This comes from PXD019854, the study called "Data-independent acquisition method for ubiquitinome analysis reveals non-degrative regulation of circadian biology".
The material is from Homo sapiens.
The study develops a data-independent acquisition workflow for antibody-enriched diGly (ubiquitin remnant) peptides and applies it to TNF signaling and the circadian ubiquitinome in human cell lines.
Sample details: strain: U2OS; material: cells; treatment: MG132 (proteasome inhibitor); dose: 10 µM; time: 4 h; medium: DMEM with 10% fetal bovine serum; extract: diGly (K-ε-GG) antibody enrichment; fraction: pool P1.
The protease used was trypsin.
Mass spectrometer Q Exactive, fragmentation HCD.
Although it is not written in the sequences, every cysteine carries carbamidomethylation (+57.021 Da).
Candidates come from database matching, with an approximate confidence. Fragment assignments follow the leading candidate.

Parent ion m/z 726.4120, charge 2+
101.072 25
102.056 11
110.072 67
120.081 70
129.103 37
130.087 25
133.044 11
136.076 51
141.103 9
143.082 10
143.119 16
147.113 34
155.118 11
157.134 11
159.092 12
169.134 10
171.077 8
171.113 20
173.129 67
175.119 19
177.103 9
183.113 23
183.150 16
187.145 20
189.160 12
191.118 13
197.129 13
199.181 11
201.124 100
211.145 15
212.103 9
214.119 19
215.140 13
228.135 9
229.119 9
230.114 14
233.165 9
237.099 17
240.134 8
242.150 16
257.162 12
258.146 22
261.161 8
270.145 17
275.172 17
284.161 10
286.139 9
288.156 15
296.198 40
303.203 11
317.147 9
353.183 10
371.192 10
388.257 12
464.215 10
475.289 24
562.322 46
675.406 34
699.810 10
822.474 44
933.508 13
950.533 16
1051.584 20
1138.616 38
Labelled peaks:
147.113 → y1 +K
275.172 → y2 +Q
388.257 → y3 +L
475.289 → y4 +S
562.322 → y5 +S
675.406 → y6 +L
822.474 → y7 +F
950.533 → y8 +Q
1051.584 → y9 +T
1138.616 → y10 +S
201.124 → b2 +LS
129.103 → y1-H2O
130.087 → y1-NH3
257.162 → y2-H2O
258.146 → y2-NH3
933.508 → y8-NH3
183.113 → b2-H2O
296.198 → b3-H2O
173.129 → a2
212.103 → internal TQ-H2O
230.114 → internal TQ
233.165 → internal FL-CO
242.150 → internal LQ
261.161 → internal FL
270.145 → internal SIS-H2O
288.156 → internal SIS
317.147 → internal STQ
464.215 → internal STQF
101.072 → Imm-Q
120.081 → Imm-F
Likeliest peptide: LSISTQFLSSLQK (confident, 99%)
Chemical formula: C65H110N16O21 | Precursor mass error: +4.3 ppm | Share of listed intensity explained: 62% | Cleavages seen: 11 of 12 | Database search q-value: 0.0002 | Protein match: WD repeat-containing protein 62 (WDR62, O43379) | Protein positions: 1092-1104 | Taxon: Homo sapiens | Measured neutral mass: 1450.809 Da